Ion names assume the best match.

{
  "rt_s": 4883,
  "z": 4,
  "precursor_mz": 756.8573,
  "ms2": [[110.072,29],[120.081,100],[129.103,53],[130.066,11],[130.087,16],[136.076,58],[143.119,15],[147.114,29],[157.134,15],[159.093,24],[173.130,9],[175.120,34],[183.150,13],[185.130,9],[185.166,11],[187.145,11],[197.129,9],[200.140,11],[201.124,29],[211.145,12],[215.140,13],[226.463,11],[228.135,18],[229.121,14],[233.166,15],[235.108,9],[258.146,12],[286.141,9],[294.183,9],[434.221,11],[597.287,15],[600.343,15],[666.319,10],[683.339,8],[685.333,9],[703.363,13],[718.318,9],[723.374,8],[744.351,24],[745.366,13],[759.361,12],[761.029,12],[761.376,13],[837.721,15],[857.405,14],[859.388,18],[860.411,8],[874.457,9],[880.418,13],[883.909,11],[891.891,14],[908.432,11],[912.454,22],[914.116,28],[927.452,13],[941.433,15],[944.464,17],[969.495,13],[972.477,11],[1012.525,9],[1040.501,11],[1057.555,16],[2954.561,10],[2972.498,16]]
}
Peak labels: none
Best hit: unidentified

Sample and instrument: The proteins underwent trypsin digestion. Precursor fragmentation: HCD.